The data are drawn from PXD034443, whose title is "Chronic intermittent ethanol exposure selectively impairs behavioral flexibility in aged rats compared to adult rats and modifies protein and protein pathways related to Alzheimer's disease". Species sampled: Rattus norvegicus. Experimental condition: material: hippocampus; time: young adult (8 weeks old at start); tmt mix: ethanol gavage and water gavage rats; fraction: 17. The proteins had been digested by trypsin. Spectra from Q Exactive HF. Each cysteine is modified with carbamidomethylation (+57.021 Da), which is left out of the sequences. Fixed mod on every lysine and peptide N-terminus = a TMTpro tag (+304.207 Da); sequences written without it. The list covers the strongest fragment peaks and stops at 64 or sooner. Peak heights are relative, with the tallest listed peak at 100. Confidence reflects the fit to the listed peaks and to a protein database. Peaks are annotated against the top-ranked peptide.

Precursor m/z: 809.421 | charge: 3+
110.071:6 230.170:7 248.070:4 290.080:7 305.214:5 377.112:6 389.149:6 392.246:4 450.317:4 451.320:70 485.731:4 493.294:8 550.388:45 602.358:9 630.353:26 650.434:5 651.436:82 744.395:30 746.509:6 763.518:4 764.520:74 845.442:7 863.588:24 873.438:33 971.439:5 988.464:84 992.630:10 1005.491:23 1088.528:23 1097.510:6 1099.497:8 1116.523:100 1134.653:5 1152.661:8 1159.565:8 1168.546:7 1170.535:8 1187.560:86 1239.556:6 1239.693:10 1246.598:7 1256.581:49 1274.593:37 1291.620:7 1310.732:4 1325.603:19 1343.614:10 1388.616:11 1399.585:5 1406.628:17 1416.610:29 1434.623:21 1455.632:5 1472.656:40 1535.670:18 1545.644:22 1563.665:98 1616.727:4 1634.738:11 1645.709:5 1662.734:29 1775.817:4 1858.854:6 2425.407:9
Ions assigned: y(1) +K 451.320, y(2) +V 550.388, y(3) +T 651.436, y(4) +L 764.520, y(5) +V 863.588, y(6) +E 992.630, y(7) +C 1152.661, y(8) +S 1239.693, y(9) +A 1310.732, b(1) +S 392.246, b(2) +T 493.294, b(3) +H 630.353, b(4) +N 744.395, b(5) +E 873.438, b(6) +D 988.464, b(7) +Q 1116.523, b(8) +A 1187.560, b(9) +S 1274.593, b(10) +C 1434.623, b(11) +E 1563.665, b(12) +V 1662.734, b(13) +L 1775.817, y(4)-H2O 746.509, y(7)-H2O 1134.653, b(6)-NH3 971.439, b(6)-H2O²⁺ 485.731, b(7)-NH3 1099.497, b(8)-NH3 1170.535, b(9)-H2O 1256.581, b(10)-H2O 1416.610, b(11)-H2O 1545.644, b(12)-NH3 1645.709, b(14)-H2O 1858.854, a(3) 602.358, a(5) 845.442, a(7) 1088.528, a(8) 1159.565, a(9) 1246.598, a(10) 1406.628, a(11) 1535.670, a(12) 1634.738, internal SC 248.070, internal CE 290.080, internal SCE 377.112, internal CEV 389.149, imm H 110.071, whole tag 305.214
Best candidate: STHNEDQASCEVLTVK - 99%
Molecular formula: C89[13C]14H170N24[15N]4O36S
Calculated monoisotopic mass: 2425.2404 Da
Explained intensity: 87%
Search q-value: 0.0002
Precursor neutral mass: 2425.241 Da
Order not shown by the fragments: none